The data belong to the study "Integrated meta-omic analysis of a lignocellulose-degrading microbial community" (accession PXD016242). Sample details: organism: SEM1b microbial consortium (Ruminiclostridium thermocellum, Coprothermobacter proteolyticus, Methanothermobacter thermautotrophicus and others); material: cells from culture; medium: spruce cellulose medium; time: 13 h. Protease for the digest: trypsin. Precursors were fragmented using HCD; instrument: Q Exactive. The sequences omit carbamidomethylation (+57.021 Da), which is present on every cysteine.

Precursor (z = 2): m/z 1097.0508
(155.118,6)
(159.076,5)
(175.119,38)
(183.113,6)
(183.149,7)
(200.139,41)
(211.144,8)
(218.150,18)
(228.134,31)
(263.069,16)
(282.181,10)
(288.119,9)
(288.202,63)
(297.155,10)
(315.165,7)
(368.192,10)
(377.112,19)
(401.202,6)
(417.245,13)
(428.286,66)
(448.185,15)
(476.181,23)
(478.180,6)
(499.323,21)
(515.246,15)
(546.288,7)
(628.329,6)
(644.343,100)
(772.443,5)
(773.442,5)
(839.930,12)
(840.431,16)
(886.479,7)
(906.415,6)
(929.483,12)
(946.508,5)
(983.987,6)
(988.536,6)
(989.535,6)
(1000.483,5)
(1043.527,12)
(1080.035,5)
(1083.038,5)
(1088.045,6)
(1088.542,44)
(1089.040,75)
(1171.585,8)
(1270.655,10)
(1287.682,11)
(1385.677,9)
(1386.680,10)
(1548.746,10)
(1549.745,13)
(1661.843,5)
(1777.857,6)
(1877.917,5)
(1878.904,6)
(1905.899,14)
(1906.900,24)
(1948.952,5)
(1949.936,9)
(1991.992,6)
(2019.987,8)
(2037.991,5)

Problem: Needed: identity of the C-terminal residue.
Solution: Arginine [R].

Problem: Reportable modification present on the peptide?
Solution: Nope.

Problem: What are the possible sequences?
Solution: NISAELYDVQNPFREELR (99%)

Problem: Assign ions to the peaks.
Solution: internal SA at 159.076, y1 at 175.119, a2 at 200.139, b2 at 228.134, internal SAE at 288.119, y2 at 288.202, b3-H2O at 297.155, b3 at 315.165, b4-H2O at 368.192, internal ISAE at 401.202, y3 at 417.245, b5 at 515.246, y4 at 546.288, b6 at 628.329, y10^2 at 644.343, y13^2 at 839.930, y13^2+i at 840.431, b8 at 906.415, y7-NH3 at 929.483, y7 at 946.508, y8-NH3 at 1043.527, p-H2O^2 at 1088.045, p-NH3^2 at 1088.542, p-NH3^2+i at 1089.040, y9-NH3 at 1171.585, y10-NH3 at 1270.655, y10 at 1287.682, y11-NH3 at 1385.677, y11-NH3+i at 1386.680, y12-NH3 at 1548.746, y12-NH3+i at 1549.745, b16 at 1905.899, b16+i at 1906.900, y16-NH3 at 1948.952

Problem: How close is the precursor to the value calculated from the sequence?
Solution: Expected m/z 1097.0504; deviation +0.4 ppm.